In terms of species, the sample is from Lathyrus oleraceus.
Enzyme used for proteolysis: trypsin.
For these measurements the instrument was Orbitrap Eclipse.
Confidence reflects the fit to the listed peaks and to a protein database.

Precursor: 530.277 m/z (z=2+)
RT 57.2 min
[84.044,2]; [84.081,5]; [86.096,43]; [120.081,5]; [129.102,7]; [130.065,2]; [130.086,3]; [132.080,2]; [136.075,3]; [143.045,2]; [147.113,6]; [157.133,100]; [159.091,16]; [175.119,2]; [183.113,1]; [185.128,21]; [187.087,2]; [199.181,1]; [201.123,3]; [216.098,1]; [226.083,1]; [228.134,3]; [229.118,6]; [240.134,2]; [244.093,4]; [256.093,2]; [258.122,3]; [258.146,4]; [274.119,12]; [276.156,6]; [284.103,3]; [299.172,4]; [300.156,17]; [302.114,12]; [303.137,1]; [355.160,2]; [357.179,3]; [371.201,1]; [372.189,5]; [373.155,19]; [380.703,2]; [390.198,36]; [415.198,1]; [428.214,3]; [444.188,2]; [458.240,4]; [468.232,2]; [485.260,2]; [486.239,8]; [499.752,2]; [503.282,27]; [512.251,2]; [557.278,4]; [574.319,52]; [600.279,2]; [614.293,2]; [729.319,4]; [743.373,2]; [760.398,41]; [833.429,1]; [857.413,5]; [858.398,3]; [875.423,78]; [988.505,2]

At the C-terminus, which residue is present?
K, that is, lysine.

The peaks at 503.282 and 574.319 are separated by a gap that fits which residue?
Gap: 71.037 | Match: alanine (A) | Residue mass: 71.037

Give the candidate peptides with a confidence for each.
ALDWAINEK (high)

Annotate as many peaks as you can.
- imm(E-18), 84.044
- imm(K-17), 84.081
- imm(L/I), 86.096
- y1-18, 129.102
- y1-17, 130.086
- y1, 147.113
- a2, 157.133
- imm(W), 159.091
- b2, 185.128
- internal-LD-28, 201.123
- internal-NE-28, 216.098
- internal-NE-18, 226.083
- internal-IN, 228.134
- internal-LD, 229.118
- internal-NE, 244.093
- internal-WA, 258.122
- y2-18, 258.146
- internal-DW-28, 274.119
- y2, 276.156
- internal-AIN, 299.172
- b3, 300.156
- internal-DW, 302.114
- internal-INE, 357.179
- y3-18, 372.189
- y6(2+), 380.703
- y3, 390.198
- internal-LDW, 415.198
- internal-AINE, 428.214
- a4, 458.240
- b4, 486.239
- y4, 503.282
- y5, 574.319
- y6-17, 743.373
- y6, 760.398
- y7-18, 857.413
- y7-17, 858.398
- y7, 875.423
- y8, 988.505

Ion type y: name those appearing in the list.
y1, y2, y3, y4, y5, y6, y7 and y8.

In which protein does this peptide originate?
Clp R domain-containing protein (KIW84_013161, A0A9D5BJM7, Pisum sativum), residues 181 to 189.

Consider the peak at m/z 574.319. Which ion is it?
The ion observed at m/z 574.319 is y5. It represents the last 5 residues (AINEK), charge 1+.